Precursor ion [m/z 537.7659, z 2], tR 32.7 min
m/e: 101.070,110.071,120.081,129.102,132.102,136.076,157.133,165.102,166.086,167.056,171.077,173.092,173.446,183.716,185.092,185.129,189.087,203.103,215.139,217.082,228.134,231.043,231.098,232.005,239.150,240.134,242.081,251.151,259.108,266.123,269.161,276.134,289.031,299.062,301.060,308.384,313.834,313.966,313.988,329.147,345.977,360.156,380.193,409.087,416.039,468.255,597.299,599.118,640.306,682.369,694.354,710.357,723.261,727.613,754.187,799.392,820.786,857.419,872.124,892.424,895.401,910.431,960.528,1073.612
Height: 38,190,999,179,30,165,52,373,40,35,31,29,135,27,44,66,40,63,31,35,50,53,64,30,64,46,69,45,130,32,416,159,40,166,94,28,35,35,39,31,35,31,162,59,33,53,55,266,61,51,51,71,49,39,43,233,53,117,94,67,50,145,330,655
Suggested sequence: FQTTEAQHL
Confidence: near certain
Mods: none
Formula: C47H71N13O16
Theoretical neutral mass: 1073.5142 Da
From protein: Ribosomal RNA processing protein 1 homolog A (RRP1, P56182)
Residues: 86-94
Residues the ladder does not order: F1-Q2, A6-Q7
Fragment assignments: 132.102 (y(1)), 269.161 (y(2)), 468.255 (y(4)), 597.299 (y(5)), 799.392 (y(7)), 276.134 (b(2)), 251.151 (y(2)-18), 380.193 (y(3)-17), 910.431 (y(8)-17), 259.108 (b(2)-17), 360.156 (b(3)-17), 329.147 (internal EAQ), 101.070 (immonium Q), 110.071 (immonium H), 120.081 (immonium F)

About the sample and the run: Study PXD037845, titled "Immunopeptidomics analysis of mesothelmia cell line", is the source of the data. Species: Homo sapiens. The peptides were measured without protease digestion. Measurements were performed with Orbitrap Fusion as the instrument.